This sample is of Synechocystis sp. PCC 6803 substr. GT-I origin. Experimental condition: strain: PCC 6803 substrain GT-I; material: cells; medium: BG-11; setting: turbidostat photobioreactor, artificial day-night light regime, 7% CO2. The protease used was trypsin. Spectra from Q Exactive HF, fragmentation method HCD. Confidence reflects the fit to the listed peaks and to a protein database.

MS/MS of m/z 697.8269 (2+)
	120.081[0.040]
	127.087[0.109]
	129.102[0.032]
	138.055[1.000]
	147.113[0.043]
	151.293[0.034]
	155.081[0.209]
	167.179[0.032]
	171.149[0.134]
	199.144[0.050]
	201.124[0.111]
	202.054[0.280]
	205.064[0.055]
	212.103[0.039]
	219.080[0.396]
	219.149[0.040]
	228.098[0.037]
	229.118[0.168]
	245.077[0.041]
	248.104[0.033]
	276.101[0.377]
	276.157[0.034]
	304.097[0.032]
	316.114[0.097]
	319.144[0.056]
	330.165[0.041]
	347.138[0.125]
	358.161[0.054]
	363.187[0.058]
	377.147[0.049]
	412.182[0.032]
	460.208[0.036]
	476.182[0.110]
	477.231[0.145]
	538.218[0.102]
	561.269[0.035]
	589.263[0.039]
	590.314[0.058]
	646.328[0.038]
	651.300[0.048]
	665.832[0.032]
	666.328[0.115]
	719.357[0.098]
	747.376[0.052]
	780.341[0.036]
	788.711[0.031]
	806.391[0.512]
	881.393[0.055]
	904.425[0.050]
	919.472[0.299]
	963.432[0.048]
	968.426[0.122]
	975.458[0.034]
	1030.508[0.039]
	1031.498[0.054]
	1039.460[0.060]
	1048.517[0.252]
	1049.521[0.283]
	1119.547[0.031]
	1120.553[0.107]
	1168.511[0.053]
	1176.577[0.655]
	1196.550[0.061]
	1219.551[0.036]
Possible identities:
* AM(ox)GAEISELNSEK (high)
Modified residues: oxidation on M2 | Formula: C56H95N15O24S | Calculated mass: 1393.6395 Da | Precursor error: -0.2 ppm | Source protein: 3-phosphoshikimate 1-carboxyvinyltransferase (aroA, Q59975) | Residues: 73-85 | Species: Synechocystis sp. | Observed mass: 1393.639 Da | Order not fixed by the main ion series: A1-M2
Marked peaks:
129.102,y1-H2O
147.113,y1
155.081,b2-CH4SO
201.124,internal IS
205.064,internal M(ox)G
212.103,b3-CH4SO
219.080,b2
248.104,a3
276.101,b3
276.157,y2
319.144,a4
330.165,internal EIS
347.138,b4
363.187,y3
412.182,b5-CH4SO
460.208,y4-NH3
476.182,b5
477.231,y4
561.269,a6
589.263,b6
590.314,y5
665.832,prec-CH4SO²⁺
719.357,y6
806.391,y7
919.472,y8
1030.508,y9-H2O
1031.498,y9-NH3
1048.517,y9
1049.521,y9+i
1119.547,y10
1176.577,y11
Probable co-eluting peptide: IDEASTELDEM(ox)K [z=2] - b2 229.118, b3 358.161, y4 538.218, y5 651.300, y6 780.341, y7 881.393, y8 968.426, y9 1039.460, y10 1168.511